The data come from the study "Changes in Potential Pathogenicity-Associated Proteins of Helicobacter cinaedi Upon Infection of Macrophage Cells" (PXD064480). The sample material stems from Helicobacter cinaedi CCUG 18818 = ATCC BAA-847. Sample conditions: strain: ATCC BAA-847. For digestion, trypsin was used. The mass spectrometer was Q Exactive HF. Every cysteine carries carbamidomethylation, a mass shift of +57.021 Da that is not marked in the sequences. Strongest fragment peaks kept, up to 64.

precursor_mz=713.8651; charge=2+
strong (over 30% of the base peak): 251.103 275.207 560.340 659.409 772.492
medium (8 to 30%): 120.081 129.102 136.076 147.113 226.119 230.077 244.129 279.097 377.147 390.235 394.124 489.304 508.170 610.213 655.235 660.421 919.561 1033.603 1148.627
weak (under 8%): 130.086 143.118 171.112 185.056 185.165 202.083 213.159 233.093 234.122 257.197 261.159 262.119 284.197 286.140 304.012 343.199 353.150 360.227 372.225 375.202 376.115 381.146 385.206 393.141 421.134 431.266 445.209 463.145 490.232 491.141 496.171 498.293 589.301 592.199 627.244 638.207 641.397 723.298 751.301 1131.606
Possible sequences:
1. DYDNFIVAVDKK | very high
Molecular formula: C65H99N15O21 | Matched intensity: 88% | Bond coverage: 10 of 11 | Observed mass: 1425.716 Da
Peak labels: 120.08 (imm(F)), 129.10 (y_1-H2O), 130.09 (y_1-NH3), 136.08 (imm(Y)), 143.12 (VA-CO internal), 147.11 (y_1), 171.11 (VA internal), 185.17 (IV-CO internal), 202.08 (DN-CO internal), 213.16 (IV internal), 230.08 (DN internal), 234.12 (NF-CO internal), 244.13 (DK internal), 251.10 (a_2), 257.20 (y_2-H2O), 261.16 (FI internal), 262.12 (NF internal), 275.21 (y_2), 279.10 (b_2), 284.20 (IVA internal), 286.14 (AVD internal), 343.20 (VDK internal), 360.23 (FIV internal), 372.23 (y_3-H2O), 375.20 (NFI internal), 376.12 (b_3-H2O), 377.15 (DNF internal), 385.21 (VAVD internal), 390.24 (y_3), 393.14 (YDN internal), 394.12 (b_3), 431.27 (FIVA internal), 489.30 (y_4), 490.23 (DNFI internal), 491.14 (b_4-NH3), 508.17 (b_4), 560.34 (y_5), 627.24 (a_5), 638.21 (b_5-NH3), 641.40 (y_6-H2O), 655.24 (b_5), 659.41 (y_6), 772.49 (y_7), 919.56 (y_8), 1033.60 (y_9), 1131.61 (y_10-NH3), 1148.63 (y_10)